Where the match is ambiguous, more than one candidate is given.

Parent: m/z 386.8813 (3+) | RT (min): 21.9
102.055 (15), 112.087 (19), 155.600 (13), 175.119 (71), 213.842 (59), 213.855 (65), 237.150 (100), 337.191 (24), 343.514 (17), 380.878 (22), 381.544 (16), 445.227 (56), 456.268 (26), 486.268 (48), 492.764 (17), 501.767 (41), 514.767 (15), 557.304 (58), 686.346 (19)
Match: LRSEAEAARR
How sure: confident
Mods: none; Chemical formula: C46H83N19O16; Precursor mass error: -3.8 ppm; Share of listed intensity explained: 70%; Backbone bonds with an ion: 5 of 9; Protein: Plectin (Plec, Q9QXS1); Species: Mus musculus
Peak identities: 102.055 immonium E, 112.087 immonium R-NH3, 175.119 y1, 237.150 y4^2+, 337.191 y6^2+, 380.878 p-H2O^3+, 445.227 y8^2+, 456.268 y4-NH3, 486.268 b4, 492.764 b9^2+, 514.767 y9-NH3^2+, 557.304 b5, 686.346 b6

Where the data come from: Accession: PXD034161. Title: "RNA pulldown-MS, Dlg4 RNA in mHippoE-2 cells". This one is from Mus musculus. Sample conditions: strain: mHippoE-2; material: hippocampal cell line lysate; extract: RNA pulldown, streptavidin-agarose, biotin elution. Enzyme used for proteolysis: trypsin. Measurements were performed with Q Exactive HF as the instrument.